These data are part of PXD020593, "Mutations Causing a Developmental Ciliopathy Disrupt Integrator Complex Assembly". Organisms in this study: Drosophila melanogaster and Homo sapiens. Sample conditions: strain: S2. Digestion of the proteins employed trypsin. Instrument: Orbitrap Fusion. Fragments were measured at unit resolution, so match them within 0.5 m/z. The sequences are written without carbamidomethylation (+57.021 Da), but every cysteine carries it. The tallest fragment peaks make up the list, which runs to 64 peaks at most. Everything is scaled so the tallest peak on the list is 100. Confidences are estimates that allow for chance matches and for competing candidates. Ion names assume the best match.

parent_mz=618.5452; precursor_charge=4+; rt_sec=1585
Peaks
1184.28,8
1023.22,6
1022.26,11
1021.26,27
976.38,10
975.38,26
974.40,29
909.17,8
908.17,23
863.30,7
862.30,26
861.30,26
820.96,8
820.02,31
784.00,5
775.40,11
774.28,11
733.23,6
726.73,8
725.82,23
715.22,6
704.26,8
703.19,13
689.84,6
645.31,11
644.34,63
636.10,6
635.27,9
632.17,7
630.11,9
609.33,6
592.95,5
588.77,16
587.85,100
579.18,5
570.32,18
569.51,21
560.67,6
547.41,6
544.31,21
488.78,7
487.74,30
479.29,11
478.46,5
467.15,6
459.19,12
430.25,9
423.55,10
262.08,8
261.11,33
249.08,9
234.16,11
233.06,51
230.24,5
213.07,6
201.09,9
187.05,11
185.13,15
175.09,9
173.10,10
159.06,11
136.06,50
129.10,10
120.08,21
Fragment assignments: 175.09 -> y1 +R | 459.19 -> y4 +AGR | 230.24 -> y4++ | 423.55 -> y8++ | 974.40 -> y9 +Q | 487.74 -> y9++ | 544.31 -> y10++ +L | 587.85 -> y11++ +S | 644.34 -> y12++ +L | 725.82 -> y13++ +Y | 467.15 -> b4 | 630.11 -> b5 +Y | 908.17 -> b7 +YD | 1021.26 -> b8 +L | 1184.28 -> b9 +Y | 592.95 -> b9++ | 715.22 -> y7-NH3 | 635.27 -> y12-H2O++ | 861.30 -> b14-H2O++ | 187.05 -> a2 | 136.06 -> imm(Y) | 909.17 -> b7 13C | 1022.26 -> b8 13C
Suggested sequence: DVDHYYDLYLSLQNSADAGRR (confident)
Modified residues: none; Formula: C107H159N31O37; Monoisotopic mass: 2470.1513 Da; Bonds covered: 11 of 20; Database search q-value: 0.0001; Source protein: Inhibitor of growth protein (Dmel\CG7379, Q9VEF5); Position in protein: 52-72; Protein's organism: Drosophila melanogaster; Measured neutral mass: 2470.152 Da; Order not fixed by the main ion series: D1-H4, Y6-D7, N14-D17, A18-R20